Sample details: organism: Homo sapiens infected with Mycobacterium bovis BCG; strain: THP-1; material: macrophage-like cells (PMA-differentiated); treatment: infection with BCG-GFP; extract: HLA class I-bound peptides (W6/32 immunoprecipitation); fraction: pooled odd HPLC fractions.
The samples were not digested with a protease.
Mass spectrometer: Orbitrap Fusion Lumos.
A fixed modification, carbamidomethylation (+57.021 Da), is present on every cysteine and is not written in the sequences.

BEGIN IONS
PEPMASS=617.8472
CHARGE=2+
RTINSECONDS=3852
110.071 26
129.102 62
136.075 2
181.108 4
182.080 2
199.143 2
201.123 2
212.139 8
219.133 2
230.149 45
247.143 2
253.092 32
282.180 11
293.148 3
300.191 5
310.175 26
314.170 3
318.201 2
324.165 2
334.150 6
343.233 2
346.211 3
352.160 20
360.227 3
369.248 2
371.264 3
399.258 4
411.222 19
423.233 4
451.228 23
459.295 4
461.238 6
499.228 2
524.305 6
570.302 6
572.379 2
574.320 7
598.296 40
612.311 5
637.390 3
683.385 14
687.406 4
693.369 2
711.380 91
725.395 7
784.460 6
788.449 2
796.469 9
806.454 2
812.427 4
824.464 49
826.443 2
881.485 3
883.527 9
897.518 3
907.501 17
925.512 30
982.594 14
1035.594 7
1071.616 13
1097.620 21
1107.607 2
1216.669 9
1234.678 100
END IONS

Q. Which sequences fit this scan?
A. {"HDVVFLITKY": "99%"}

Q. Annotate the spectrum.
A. 110.071 (H immonium), 136.075 (Y immonium), 182.080 (y1), 199.143 (VV internal), 212.139 (TK-H2O internal), 230.149 (TK internal), 247.143 (VF internal), 253.092 (b2), 293.148 (y2-NH3), 310.175 (y2), 314.170 (DVV internal), 324.165 (a3), 334.150 (b3-H2O), 343.233 (ITK internal), 346.211 (VVF internal), 352.160 (b3), 360.227 (VFL internal), 411.222 (y3), 423.233 (a4), 451.228 (b4), 459.295 (VVFL internal), 461.238 (DVVF internal), 524.305 (y4), 570.302 (a5), 598.296 (b5), 637.390 (y5), 683.385 (a6), 693.369 (b6-H2O), 711.380 (b6), 784.460 (y6), 796.469 (a7), 806.454 (b7-H2O), 824.464 (b7), 883.527 (y7), 897.518 (a8), 907.501 (b8-H2O), 925.512 (b8), 982.594 (y8), 1035.594 (b9-H2O), 1097.620 (y9), 1234.678 (prec)

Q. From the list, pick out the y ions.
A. y1, y2, y3, y4, y5, y6, y7, y8 and y9.